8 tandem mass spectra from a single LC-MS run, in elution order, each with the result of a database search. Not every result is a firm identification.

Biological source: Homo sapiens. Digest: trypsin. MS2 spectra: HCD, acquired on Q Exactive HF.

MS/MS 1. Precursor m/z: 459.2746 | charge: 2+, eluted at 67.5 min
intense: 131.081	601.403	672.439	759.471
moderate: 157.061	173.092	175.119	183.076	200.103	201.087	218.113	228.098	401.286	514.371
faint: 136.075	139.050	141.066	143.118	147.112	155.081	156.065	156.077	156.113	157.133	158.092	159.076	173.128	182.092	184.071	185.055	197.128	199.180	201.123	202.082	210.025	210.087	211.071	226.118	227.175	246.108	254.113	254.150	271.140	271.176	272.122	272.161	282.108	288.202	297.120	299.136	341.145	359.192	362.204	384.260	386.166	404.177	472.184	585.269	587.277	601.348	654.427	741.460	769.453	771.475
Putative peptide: (cam)-TSASIILR
Estimated confidence: strong
Modified residues: carbamidomethylation on the N-terminus
Peak labels: 131.081: a1 | 158.092: y1-NH3 | 159.076: b1 | 173.128: int SI-CO | 175.119: y1 | 199.180: int II-CO | 201.123: int SI | 218.113: a2 | 227.175: int II | 228.098: b2-H2O | 246.108: b2 | 254.150: int ASI-H2O | 271.176: y2-NH3 | 272.161: int ASI | 288.202: y2 | 299.136: b3-H2O | 359.192: int SASI | 384.260: y3-NH3 | 386.166: b4-H2O | 401.286: y3 | 404.177: b4 | 514.371: y4 | 601.403: y5 | 654.427: y6-H2O | 672.439: y6 | 741.460: y7-H2O | 759.471: y7

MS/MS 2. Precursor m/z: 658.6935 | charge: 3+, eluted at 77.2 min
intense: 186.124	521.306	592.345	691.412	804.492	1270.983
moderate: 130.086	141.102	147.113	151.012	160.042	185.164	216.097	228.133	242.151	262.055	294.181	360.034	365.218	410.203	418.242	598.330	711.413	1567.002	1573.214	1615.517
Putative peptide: (cam)-KVQGGALEDSQLVAGVAFK
Estimated confidence: strong
Modified residues: carbamidomethylation on the N-terminus
Peak labels: 130.086: y1-NH3 | 147.113: y1 | 186.124: b1 | 216.097: int SQ | 228.133: int VQ | 242.151: int QL | 294.181: y2 | 365.218: y3 | 521.306: y5 | 592.345: y6 | 598.330: b6 | 691.412: y7 | 711.413: b7 | 804.492: y8

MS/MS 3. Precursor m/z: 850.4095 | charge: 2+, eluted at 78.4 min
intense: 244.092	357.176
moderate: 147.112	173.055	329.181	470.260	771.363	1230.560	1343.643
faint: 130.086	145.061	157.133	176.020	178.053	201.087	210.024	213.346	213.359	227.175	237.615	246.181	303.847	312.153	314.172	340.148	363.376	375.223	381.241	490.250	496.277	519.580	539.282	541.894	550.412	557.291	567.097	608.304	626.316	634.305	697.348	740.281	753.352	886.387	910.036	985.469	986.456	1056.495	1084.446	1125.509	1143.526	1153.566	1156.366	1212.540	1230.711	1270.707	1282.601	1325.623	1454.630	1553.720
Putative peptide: (carb)-EALLSSAVDHGSDEVK
Estimated confidence: strong
Modified residues: carbamylation on the N-terminus
Peak labels: 130.086: y1-NH3 | 145.061: a1 | 147.112: y1 | 173.055: b1 | 227.175: int LL | 244.092: b2 | 246.181: y2 | 329.181: a3 | 357.176: b3 | 375.223: y3 | 470.260: b4 | 490.250: y4 | 539.282: b5-H2O | 557.291: b5 | 626.316: b6-H2O | 634.305: y6 | 697.348: b7-H2O | 753.352: y7-H2O | 771.363: y7 | 886.387: y8 | 1056.495: y10 | 1125.509: y11-H2O | 1143.526: y11 | 1212.540: y12-H2O | 1230.560: y12 | 1343.643: y13 | 1454.630: b14

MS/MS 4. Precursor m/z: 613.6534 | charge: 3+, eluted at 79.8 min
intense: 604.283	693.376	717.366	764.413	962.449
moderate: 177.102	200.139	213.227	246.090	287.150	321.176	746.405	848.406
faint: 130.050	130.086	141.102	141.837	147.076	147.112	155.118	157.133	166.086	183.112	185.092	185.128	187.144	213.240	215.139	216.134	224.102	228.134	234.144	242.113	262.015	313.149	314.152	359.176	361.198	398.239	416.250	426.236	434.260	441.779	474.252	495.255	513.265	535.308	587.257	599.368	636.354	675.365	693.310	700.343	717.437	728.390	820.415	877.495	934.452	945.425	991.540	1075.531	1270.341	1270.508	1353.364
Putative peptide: (cam)-FRQDLMNIAGTTLSSK
Estimated confidence: moderate
Peak labels: 130.086: y1-NH3 | 147.112: y1 | 157.133: int IA-CO | 177.102: a1 | 185.128: int IA | 187.144: int TL-CO | 200.139: int NI-CO | 215.139: int TL | 216.134: y2-H2O | 228.134: int NI | 234.144: y2 | 246.090: int MN | 321.176: y3 | 359.176: int LMN | 361.198: b2 | 416.250: y4-H2O | 434.260: y4 | 535.308: y5 | 587.257: b4-NH3 | 604.283: b4 | 636.354: y6 | 675.365: y7-H2O | 693.376: y7 | 700.343: b5-NH3 | 717.366: b5 | 746.405: y8-H2O | 764.413: y8 | 820.415: a6 | 848.406: b6 | 877.495: y9 | 934.452: a7 | 945.425: b7-NH3 | 962.449: b7 | 991.540: y10 | 1075.531: b8

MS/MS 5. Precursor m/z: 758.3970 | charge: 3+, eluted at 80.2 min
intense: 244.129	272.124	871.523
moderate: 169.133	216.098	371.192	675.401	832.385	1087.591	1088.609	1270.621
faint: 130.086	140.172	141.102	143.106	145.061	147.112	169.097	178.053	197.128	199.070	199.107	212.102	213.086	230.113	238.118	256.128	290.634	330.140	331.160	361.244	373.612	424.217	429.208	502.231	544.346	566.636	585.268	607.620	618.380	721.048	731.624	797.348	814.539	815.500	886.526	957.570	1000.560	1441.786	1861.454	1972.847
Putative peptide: (cam)-DVVMTQTPASVSEPVGGTVTIK
Estimated confidence: moderate
Peak labels: 130.086: y1-NH3 | 141.102: int PA-CO | 145.061: a1 | 147.112: y1 | 169.097: int PA | 169.133: int PV-CO | 197.128: int PV | 199.107: int TP | 212.102: int TQ-H2O | 216.098: int GGT | 230.113: int TQ | 238.118: int PAS-H2O | 244.129: a2 | 256.128: int PAS | 272.124: b2 | 331.160: int TQT | 361.244: y3 | 371.192: b3 | 502.231: b4 | 585.268: b5-H2O | 618.380: y6 | 675.401: y7 | 832.385: b7 | 871.523: y9 | 1000.560: y10 | 1087.591: y11 | 1441.786: y15

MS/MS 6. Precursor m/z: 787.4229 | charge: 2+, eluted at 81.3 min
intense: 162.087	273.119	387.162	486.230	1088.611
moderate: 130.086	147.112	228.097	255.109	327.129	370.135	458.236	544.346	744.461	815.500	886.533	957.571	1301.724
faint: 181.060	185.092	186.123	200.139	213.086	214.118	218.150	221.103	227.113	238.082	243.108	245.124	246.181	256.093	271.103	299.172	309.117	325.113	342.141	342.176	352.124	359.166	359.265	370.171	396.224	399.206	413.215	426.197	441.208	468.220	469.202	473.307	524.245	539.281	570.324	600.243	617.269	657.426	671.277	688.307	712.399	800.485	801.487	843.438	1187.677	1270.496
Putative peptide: (cam)-SQNVMAAASIANIVK
Estimated confidence: weak
Peak labels: 130.086: y1-NH3 | 147.112: y1 | 186.123: int NV-CO | 214.118: int NV | 243.108: int QN | 245.124: a2 | 246.181: y2 | 255.109: b2-H2O | 256.093: b2-NH3 | 273.119: b2 | 299.172: int IAN | 342.176: int QNV | 359.166: a3 | 359.265: y3 | 370.135: b3-NH3 | 387.162: b3 | 458.236: a4 | 468.220: b4-H2O | 469.202: b4-NH3 | 473.307: y4 | 486.230: b4 | 544.346: y5 | 600.243: b5-NH3 | 617.269: b5 | 657.426: y6 | 671.277: b6-NH3 | 688.307: b6 | 744.461: y7 | 815.500: y8 | 886.533: y9 | 957.571: y10 | 1088.611: y11 | 1187.677: y12 | 1301.724: y13

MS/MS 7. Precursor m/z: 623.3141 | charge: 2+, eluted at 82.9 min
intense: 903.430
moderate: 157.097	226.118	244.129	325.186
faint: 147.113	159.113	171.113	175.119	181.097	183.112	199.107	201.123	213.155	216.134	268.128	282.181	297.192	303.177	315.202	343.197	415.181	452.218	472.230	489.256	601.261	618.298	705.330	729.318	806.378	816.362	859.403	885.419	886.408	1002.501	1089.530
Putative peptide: (carb)-LSVPTSEWQR
Estimated confidence: strong
Modified residues: carbamylation on the N-terminus
Peak labels: 157.097: b1 | 171.113: int PT-CO | 175.119: y1 | 181.097: int PT-H2O | 199.107: int PT | 216.134: a2 | 226.118: b2-H2O | 244.129: b2 | 303.177: y2 | 315.202: a3 | 325.186: b3-H2O | 343.197: b3 | 415.181: int PTSE | 452.218: y7++ | 472.230: y3-NH3 | 489.256: y3 | 601.261: int PTSEW | 618.298: y4 | 705.330: y5 | 729.318: int PTSEWQ | 806.378: y6 | 885.419: y7-H2O | 886.408: y7-NH3 | 903.430: y7 | 1002.501: y8 | 1089.530: y9

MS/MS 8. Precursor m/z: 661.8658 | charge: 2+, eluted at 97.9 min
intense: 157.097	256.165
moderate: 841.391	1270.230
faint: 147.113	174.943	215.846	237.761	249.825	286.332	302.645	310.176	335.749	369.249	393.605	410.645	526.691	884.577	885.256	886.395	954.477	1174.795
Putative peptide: (carb)-IVLLDSSLEYK
Estimated confidence: strong
Modified residues: carbamylation on the N-terminus
Peak labels: 147.113: y1 | 157.097: b1 | 256.165: b2 | 310.176: y2 | 369.249: b3 | 841.391: y7 | 954.477: y8